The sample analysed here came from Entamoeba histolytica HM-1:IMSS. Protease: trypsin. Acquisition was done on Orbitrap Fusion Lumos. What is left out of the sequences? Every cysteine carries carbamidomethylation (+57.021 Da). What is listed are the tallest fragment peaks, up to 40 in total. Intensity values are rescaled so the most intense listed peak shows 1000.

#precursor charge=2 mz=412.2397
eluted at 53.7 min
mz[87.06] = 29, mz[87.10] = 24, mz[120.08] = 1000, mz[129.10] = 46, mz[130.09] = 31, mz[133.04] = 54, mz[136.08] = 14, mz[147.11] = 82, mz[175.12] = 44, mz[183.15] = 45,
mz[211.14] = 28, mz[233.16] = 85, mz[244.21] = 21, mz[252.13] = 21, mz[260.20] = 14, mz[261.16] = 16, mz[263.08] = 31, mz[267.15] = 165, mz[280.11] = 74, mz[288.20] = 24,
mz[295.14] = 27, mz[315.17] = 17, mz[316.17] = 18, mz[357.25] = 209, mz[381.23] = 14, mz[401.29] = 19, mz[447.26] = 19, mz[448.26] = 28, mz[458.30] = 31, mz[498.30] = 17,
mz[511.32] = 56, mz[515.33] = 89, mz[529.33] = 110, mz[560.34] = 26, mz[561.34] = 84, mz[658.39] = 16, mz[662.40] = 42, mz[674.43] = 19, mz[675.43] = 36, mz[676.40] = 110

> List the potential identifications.
FFATPIK (confidence 99%)

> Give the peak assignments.
120.08 is immonium F | 129.10 is y(1)-H2O | 130.09 is y(1)-NH3 | 147.11 is y(1) | 183.15 is internal PI-CO | 211.14 is internal PI | 260.20 is y(2) | 267.15 is a(2) | 295.14 is b(2) | 357.25 is y(3) | 458.30 is y(4) | 511.32 is y(5)-H2O | 529.33 is y(5) | 658.39 is y(6)-H2O | 676.40 is y(6)